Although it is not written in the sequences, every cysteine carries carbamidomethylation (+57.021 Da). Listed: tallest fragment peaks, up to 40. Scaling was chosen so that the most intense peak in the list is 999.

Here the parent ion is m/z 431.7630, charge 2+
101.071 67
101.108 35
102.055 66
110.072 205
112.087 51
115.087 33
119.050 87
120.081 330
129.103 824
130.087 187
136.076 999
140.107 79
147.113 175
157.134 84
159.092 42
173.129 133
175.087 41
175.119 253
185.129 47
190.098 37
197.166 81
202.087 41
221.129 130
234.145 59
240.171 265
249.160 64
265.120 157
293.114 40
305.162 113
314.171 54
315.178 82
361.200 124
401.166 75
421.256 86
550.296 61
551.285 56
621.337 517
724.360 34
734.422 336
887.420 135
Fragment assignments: 175.119 y1 +R, 421.256 y3 +VF, 550.296 y4 +E, 621.337 y5 +A, 734.422 y6 +L, 305.162 y2-NH3, 101.108 a1, 314.171 int(LAE), 102.055 E immonium, 112.087 R-NH3 immonium, 120.081 F immonium
Leading candidate: KLAEVFR
Match probability: 99%
Formula: C40H67N11O10
Calculated mass: 861.5072 Da
Mass error: +4.9 ppm
Matched intensity: 30%
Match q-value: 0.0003
Precursor neutral mass: 861.511 Da
Residues the ladder does not order: V5-F6

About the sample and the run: The sample: material: cell pellet. Digestion was done with trypsin. Recorded on Q Exactive.